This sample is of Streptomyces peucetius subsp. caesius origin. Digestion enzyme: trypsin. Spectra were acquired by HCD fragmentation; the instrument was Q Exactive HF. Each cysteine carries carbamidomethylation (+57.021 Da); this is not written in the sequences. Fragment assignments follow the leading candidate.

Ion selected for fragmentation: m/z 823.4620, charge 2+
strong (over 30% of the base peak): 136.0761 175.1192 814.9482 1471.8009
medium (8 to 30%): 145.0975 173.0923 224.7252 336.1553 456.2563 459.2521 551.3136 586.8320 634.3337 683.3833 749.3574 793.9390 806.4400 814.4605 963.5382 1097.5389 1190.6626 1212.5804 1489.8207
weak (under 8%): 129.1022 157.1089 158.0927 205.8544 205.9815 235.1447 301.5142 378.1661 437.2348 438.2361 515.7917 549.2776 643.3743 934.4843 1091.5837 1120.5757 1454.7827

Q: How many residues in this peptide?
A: Residues: 15.

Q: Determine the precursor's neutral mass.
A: First m/z − 1.00728, then × 2: 1644.909 Da.

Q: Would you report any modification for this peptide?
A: No, nothing to report.

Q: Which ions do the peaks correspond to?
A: y1 +R = 175.1192 | y9 = 963.5382 | y11 +VQ = 1190.6626 | y14 +LGE = 1489.8207 | b4 = 456.2563 | b6 +VQ = 683.3833 | b8^2 +PH = 459.2521 | b9^2 +L = 515.7917 | b10^2 +A = 551.3136 | b11^2 +A = 586.8320 | b12^2 +L = 643.3743 | b14 +AD = 1471.8009 | y1-H2O = 157.1089 | y1-NH3 = 158.0927 | b14-NH3 = 1454.7827 | precursor-H2O^2 = 814.4605 | precursor-NH3^2 = 814.9482

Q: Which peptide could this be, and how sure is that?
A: RLGEVQPHLAALADR
Estimated confidence: 0.99

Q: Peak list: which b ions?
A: b4, b6, b8, b9, b10, b11, b12 and b14.

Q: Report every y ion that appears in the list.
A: y1, y9, y11 and y14.

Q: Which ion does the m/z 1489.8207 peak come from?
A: The peak at m/z 1489.8207 is the ion y14, which here means the last 14 residues (LGEVQPHLAALADR), charge 1+.

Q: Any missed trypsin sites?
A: Total missed: 1 (after R1).